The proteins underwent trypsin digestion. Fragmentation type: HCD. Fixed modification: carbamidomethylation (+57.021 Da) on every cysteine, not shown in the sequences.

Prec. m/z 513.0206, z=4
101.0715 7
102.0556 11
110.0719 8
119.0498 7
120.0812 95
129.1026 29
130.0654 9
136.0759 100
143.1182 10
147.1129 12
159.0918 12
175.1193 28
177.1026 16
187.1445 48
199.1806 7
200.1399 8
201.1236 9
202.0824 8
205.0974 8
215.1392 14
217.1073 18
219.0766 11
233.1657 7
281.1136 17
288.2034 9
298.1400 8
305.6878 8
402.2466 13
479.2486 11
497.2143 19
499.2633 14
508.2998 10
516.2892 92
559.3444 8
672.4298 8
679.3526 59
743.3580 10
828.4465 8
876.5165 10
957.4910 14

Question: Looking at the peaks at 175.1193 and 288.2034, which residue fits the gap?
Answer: Difference 113.0841, in line with leucine or isoleucine (L/I) (residue mass 113.0841).

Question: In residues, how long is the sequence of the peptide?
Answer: A total of 17 residues.

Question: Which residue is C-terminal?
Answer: Arginine, R.

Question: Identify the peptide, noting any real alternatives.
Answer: TIKDLQEEVSNLYNNIR
Estimated confidence: 0.99
Competing matches: none in contention

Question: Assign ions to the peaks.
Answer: 101.0715 imm Q, 102.0556 imm E, 136.0759 imm Y, 175.1193 y1, 187.1445 a2, 202.0824 internal SN, 215.1392 b2, 288.2034 y2, 402.2466 y3, 479.2486 b8++, 499.2633 y4-NH3, 516.2892 y4, 679.3526 y5, 828.4465 b7, 957.4910 b8

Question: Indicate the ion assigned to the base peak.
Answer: The ion observed at m/z 136.0759 is imm Y. It represents the immonium ion of tyrosine.

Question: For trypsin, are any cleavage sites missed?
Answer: Cleavage was missed after K3, for a total of 1.

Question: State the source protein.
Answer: E3 UFM1-protein ligase 1 (UFL1, O94874), residues 536 to 552.

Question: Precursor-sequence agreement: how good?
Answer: From the calculated m/z, 513.0207, an error of -0.3 ppm follows.